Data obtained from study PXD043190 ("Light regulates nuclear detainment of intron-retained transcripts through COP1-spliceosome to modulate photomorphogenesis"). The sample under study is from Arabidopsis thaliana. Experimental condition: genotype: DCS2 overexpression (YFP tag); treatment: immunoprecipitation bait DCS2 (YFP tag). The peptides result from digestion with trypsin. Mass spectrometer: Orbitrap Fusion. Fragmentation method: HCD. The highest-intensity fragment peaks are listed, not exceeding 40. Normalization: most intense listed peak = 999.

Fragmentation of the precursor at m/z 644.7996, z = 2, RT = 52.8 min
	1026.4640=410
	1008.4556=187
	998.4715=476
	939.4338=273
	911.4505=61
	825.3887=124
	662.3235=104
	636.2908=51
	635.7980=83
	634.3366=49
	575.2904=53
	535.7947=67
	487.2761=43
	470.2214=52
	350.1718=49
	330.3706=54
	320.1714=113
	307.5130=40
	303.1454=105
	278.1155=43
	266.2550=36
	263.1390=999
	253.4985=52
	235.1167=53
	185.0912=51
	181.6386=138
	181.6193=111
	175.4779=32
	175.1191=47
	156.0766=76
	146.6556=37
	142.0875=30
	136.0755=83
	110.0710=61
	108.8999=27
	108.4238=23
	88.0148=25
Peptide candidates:
  YRPASSYNSPF, 0.99
Mods: none
Calculated mass: 1287.5884 Da
Intensity explained: 75%
Specificity: one end was not made by the enzyme
Ions assigned:
Imm-Y	136.0755
SP internal	185.0912
y2	263.1390
YN internal	278.1155
b2-NH3	303.1454
b2	320.1714
y3	350.1718
b8++	470.2214
b5	575.2904
precursor-H2O++	635.7980
precursor-NH3++	636.2908
b6	662.3235
b7	825.3887
b8	939.4338
a9	998.4715
b9-H2O	1008.4556
b9	1026.4640